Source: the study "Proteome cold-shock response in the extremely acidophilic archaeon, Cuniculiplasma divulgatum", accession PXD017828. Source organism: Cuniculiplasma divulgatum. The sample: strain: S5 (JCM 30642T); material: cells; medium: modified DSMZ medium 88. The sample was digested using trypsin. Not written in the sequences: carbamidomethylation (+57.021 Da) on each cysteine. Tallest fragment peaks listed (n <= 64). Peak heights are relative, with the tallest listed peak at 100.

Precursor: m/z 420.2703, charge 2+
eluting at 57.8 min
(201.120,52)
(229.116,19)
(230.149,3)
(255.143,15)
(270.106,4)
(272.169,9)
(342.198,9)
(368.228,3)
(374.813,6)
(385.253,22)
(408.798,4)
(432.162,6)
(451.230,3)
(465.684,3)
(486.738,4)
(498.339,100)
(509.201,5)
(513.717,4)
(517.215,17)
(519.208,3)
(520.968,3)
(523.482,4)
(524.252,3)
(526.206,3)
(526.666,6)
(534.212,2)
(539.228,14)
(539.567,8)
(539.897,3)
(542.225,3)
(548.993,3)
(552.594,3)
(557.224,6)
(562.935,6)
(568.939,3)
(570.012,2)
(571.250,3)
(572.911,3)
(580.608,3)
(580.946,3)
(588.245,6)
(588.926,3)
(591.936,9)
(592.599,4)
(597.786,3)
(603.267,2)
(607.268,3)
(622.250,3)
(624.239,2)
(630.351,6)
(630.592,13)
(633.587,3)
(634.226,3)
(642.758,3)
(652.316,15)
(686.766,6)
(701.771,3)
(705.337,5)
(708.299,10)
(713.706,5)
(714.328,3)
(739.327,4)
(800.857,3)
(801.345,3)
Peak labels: 272.169: y2, 385.253: y3, 498.339: y4, 229.116: b2, 342.198: b3, 255.143: y2-NH3, 368.228: y3-NH3, 201.120: a2
Possible peptides:
1. DLIILPR (confidence 0.50)
2. DLIIIPR (confidence 0.50)
The sequence fits with Ile and with Leu.
Measured neutral mass: 838.526 Da